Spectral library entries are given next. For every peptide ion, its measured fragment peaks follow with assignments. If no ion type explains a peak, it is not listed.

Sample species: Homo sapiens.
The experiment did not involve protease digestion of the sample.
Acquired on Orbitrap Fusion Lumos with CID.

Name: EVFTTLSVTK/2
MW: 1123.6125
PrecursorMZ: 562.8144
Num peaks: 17
201.123 7 a(2)
229.118 12 b(2)
248.160 17 y(2)
347.229 13 y(3)
358.176 15 b(3)-H2O
434.261 100 y(4)
448.758 32 y(8)++
459.224 45 b(4)-H2O
547.345 54 y(5)
648.393 75 y(6)
673.356 24 b(6)-H2O
691.369 3 b(6)
749.440 42 y(7)
760.390 8 b(7)-H2O
859.453 5 b(8)-H2O
896.509 47 y(8)
960.509 12 b(9)-H2O
Reliability: 0.99

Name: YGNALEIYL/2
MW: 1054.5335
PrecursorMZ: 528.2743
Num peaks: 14
277.155 19 y(2)-H2O
295.165 91 y(2)
335.135 5 b(3)
406.173 11 b(4)
408.249 78 y(3)
502.230 57 b(5)-NH3
537.292 68 y(4)
631.271 12 b(6)-NH3
648.299 100 b(6)
650.379 8 y(5)
744.357 32 b(7)-NH3
761.382 70 b(7)
907.423 15 b(8)-NH3
924.447 62 b(8)
Reliability: 0.99

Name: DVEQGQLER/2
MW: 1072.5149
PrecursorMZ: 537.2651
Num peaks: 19
175.119 24 y(1)
187.108 44 a(2)
215.102 26 b(2)
304.162 41 y(2)
344.145 29 b(3)
417.245 54 y(3)
421.212 29 y(7)-H2O++
421.707 6 y(7)-NH3++
430.216 77 y(7)++
472.205 31 b(4)
479.749 6 y(8)++
602.325 100 y(5)
657.284 12 b(6)
730.385 71 y(6)
770.364 28 b(7)
841.415 5 y(7)-H2O
842.405 6 y(7)-NH3
859.427 56 y(7)
899.413 24 b(8)
Reliability: 0.99

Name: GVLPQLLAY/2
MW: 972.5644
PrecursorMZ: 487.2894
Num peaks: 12
182.081 26 y(1)
253.118 44 y(2)
270.181 29 b(3)
298.212 8 int. LLA
366.202 22 y(3)
367.233 5 b(4)
495.292 23 b(5)
607.346 5 y(5)
608.377 27 b(6)
704.398 100 y(6)
721.461 54 b(7)
792.498 54 b(8)
Reliability: 0.99